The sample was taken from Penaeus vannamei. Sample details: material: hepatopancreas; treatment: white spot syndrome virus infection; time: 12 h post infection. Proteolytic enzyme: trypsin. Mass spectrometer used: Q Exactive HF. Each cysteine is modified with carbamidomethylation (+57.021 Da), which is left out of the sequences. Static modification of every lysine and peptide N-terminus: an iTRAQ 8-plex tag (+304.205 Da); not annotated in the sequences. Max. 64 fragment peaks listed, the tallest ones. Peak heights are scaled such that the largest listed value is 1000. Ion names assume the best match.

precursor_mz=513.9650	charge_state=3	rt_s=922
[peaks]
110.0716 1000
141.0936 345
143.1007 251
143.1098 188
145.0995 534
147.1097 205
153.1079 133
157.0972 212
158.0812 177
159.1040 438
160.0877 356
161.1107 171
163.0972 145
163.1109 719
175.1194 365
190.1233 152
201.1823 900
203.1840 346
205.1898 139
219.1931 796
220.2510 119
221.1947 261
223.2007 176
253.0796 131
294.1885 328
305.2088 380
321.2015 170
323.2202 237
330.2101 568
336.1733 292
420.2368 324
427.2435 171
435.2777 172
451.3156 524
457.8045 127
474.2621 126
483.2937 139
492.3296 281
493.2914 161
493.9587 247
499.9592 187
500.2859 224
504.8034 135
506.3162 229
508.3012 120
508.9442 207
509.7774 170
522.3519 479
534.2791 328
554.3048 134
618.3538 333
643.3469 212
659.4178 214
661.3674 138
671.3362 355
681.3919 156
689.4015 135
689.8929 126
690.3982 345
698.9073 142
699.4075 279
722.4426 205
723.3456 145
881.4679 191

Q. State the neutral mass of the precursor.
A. From (m/z − 1.00728) × 3 we get 1538.873 Da.

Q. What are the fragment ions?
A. 451.3156 (y1+ +K) | 522.3519 (y2+ +A) | 659.4178 (y3+ +H) | 330.2101 (y3++) | 435.2777 (y5++ +PL) | 420.2368 (b1+ +D) | 534.2791 (b2+ +N) | 671.3362 (b3+ +H) | 336.1733 (b3++) | 881.4679 (b5+ +PL) | 509.7774 (b6++ +H) | 643.3469 (a3+) | 110.0716 (Imm-H) | 305.2088 (cleaved tag)

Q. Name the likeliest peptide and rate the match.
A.
1. DNHPLHAK	99%

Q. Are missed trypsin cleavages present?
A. Missed cleavages: none.